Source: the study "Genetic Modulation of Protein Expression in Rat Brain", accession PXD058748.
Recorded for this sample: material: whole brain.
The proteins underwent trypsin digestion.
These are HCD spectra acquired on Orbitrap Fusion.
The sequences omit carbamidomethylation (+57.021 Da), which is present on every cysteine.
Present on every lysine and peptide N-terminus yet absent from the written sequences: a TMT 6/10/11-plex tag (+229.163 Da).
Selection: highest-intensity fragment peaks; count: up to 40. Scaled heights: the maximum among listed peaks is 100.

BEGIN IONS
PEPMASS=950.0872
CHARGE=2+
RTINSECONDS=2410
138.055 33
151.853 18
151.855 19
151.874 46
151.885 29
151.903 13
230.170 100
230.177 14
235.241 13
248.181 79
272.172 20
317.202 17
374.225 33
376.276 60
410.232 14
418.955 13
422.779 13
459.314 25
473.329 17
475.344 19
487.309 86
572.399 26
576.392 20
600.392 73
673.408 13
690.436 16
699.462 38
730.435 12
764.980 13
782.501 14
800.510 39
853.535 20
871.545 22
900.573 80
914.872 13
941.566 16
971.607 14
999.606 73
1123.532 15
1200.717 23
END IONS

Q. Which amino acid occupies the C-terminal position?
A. Residue: lysine (K).

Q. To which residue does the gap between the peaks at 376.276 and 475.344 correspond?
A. Subtraction gives 99.068, which matches the residue mass of valine (V) (99.068).

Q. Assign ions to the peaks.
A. y1 +K 376.276 | y2 +V 475.344 | y3 +T 576.392 | y4 +N 690.436 | y6 +PL 900.573 | y9 +TAQ 1200.717 | b1 +S 317.202 | b2 +G 374.225 | b3 +L 487.309 | b4 +I 600.392 | b5 +V 699.462 | b6 +T 800.510 | b7 +A 871.545 | b8 +Q 999.606 | y4-NH3 673.408 | b6-H2O 782.501 | b7-H2O 853.535 | a3 459.314 | a4 572.399 | a8 971.607 | cleaved tag 230.170

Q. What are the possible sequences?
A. SGLIVTAQPLNTVK
Estimated confidence: firm
Alternative assignments: -

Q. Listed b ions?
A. b1, b2, b3, b4, b5, b6, b7 and b8.

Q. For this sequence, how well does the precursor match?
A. The calculated m/z equals 950.0876; accordingly, the error equals -0.4 ppm.

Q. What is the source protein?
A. Protocadherin Fat 3 (Fat3, Q8R508), residues 425 to 438.